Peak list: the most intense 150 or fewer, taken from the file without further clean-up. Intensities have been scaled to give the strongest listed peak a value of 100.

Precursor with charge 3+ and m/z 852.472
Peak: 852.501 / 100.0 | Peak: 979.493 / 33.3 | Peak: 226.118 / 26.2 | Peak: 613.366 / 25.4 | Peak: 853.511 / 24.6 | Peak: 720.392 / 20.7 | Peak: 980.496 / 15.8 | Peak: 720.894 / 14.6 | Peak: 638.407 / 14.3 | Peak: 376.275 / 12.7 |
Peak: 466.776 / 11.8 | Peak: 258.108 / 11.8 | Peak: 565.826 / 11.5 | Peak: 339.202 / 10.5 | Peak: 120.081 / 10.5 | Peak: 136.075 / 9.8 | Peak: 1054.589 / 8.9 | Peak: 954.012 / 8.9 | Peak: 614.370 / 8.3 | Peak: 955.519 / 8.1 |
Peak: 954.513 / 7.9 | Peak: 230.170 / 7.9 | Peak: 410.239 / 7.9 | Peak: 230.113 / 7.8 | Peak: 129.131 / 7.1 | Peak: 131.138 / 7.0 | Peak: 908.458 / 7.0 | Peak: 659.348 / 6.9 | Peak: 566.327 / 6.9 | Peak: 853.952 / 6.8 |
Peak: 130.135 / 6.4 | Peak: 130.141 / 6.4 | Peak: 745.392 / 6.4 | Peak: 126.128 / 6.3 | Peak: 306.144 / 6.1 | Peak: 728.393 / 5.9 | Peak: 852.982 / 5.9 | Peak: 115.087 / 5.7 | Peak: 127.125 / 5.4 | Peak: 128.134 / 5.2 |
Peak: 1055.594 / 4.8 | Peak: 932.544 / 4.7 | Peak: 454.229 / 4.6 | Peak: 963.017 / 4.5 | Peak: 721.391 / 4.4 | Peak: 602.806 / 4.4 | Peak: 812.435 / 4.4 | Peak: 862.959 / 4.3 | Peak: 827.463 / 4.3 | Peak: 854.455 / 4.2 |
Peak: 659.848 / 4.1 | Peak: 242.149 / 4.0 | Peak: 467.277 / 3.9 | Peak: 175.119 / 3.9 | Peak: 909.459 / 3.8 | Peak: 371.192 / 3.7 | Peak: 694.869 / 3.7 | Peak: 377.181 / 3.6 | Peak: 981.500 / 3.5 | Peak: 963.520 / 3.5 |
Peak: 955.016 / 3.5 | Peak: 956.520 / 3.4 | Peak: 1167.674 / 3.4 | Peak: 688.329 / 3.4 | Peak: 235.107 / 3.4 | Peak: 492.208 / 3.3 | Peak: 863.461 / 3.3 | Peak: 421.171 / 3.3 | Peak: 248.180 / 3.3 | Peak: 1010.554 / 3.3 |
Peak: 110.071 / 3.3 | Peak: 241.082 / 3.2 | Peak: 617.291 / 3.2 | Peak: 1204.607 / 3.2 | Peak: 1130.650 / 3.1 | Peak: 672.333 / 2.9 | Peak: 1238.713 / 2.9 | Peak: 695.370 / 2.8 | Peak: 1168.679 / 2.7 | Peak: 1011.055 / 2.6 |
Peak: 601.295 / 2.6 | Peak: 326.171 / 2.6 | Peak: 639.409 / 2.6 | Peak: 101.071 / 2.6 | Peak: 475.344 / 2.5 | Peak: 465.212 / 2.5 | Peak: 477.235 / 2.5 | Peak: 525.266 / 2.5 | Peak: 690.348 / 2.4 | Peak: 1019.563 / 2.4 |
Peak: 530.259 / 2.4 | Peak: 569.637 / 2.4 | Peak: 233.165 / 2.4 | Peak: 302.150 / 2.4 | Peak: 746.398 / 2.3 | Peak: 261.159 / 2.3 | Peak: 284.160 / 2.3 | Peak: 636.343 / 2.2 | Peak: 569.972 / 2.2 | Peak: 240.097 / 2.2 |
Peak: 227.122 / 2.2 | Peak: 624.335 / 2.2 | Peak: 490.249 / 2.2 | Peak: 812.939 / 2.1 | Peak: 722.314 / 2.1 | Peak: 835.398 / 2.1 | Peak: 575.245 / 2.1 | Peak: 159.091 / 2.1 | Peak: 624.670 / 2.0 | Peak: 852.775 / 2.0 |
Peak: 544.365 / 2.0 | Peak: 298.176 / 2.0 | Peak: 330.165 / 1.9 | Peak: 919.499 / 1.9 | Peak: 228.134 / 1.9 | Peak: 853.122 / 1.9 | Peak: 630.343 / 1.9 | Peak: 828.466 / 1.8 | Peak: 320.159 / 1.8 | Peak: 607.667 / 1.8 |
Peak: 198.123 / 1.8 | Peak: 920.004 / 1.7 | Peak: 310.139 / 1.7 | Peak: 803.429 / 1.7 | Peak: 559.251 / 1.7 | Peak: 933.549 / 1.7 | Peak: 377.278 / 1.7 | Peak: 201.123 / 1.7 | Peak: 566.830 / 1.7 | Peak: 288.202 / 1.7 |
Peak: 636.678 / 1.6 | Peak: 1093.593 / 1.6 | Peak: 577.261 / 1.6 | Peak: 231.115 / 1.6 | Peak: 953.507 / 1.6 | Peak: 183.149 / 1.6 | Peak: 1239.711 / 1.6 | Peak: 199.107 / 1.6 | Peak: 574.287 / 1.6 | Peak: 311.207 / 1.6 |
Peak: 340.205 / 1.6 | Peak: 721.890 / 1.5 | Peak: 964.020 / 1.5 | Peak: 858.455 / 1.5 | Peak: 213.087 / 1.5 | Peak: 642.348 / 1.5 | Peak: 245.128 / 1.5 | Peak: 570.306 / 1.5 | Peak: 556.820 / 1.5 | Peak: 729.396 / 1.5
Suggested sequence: [TMT6plex]-AELSDYAPQLAIVQVDPEVIR
Probability correct: 99%
Formula: C112[13C]4H188N27[15N]O36
Monoisotopic mass: 2554.3846 Da
Bonds covered: 13 of 20
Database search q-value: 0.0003
Taxon: Oceanidesulfovibrio marinus
Neutral mass: 2554.394 Da
Order taken from the database: A1-D5, P8-Q9, P17-V19
Marked peaks: 101.071: Q immonium, 126.128: reporter ion, 127.125: reporter ion, 128.134: reporter ion, 129.131: reporter ion, 130.135: reporter ion, 130.141: reporter ion, 131.138: reporter ion, 136.075: Y immonium, 175.119: y1, 230.170: whole tag, 288.202: y2, 326.171: int PEV, 330.165: int ELS, 339.202: int PQL, 340.205: int PQL isotope, 410.239: int APQL, 613.366: y5, 614.370: y5 isotope, 728.393: y6, 729.396: y6 isotope, 745.392: b5, 746.398: b5 isotope, 827.463: y7, 828.466: y7 isotope, 908.458: b6, 909.459: b6 isotope, 955.519: y8, 956.520: y8 isotope, 979.493: b7, 980.496: b7 isotope, 981.500: b7 2nd isotope, 1054.589: y9, 1055.594: y9 isotope, 1167.674: y10, 1168.679: y10 isotope, 1204.607: b9, 1238.713: y11, 1239.711: y11 isotope

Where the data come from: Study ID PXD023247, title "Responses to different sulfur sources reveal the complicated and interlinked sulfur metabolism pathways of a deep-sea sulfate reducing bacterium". Sample from Oceanidesulfovibrio marinus. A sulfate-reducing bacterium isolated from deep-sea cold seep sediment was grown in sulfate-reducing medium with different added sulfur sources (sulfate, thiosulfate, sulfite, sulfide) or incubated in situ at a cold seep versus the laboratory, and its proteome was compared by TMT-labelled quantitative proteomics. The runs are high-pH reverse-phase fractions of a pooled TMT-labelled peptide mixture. Recorded for this sample: run type: fraction series; strain: CS1; material: cells. Proteins were cut into peptides with trypsin. The spectra come from Q Exactive Plus, and fragmentation was by HCD.